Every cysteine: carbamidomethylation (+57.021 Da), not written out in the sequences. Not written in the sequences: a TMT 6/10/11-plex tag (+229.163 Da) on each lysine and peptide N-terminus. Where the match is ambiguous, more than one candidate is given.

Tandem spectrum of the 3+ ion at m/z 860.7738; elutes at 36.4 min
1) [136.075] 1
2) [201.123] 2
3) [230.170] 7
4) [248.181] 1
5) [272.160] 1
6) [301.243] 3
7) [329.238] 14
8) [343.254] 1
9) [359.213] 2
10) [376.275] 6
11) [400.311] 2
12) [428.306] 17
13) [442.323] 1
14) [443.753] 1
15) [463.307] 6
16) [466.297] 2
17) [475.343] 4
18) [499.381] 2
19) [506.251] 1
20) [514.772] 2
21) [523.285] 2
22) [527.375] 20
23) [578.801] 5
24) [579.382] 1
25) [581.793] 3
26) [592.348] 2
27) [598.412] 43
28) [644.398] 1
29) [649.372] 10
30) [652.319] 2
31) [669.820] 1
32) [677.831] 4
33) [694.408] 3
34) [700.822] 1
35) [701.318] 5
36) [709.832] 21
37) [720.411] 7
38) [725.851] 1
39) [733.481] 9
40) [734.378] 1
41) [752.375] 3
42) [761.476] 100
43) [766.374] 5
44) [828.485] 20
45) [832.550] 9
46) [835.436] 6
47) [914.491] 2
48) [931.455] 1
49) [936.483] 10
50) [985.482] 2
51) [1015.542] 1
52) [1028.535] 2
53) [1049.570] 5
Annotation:
376.275,y1
463.307,y2
592.348,y3
649.372,y4
720.411,y5
835.436,y6
936.483,y7
1049.570,y8
329.238,b1
466.297,b2
579.382,b3
694.408,b4
914.491,b6
1028.535,b7
514.772,b7^2
578.801,b8^2
652.319,b9^2
709.832,b10^2
766.374,b11^2
700.822,b10-H2O^2
701.318,b10-NH3^2
301.243,a1
136.075,Y immonium
230.170,intact tag
Hits: {"VHLDGYNQM(+15.99)DLLTDAGESK": "99%"}
Mods: oxidation on M9; Monoisotopic mass: 2579.2943 Da; Precursor error: +2.0 ppm; Bond coverage: 17 of 18; Source protein: Arylsulfatase (E8L03_07195, A0ABX6NDT6); Residues: 402-420; Protein's organism: Oceanidesulfovibrio marinus

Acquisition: Sample from Oceanidesulfovibrio marinus. Proteolysis was carried out with trypsin. Instrument: Q Exactive Plus; fragmentation: HCD.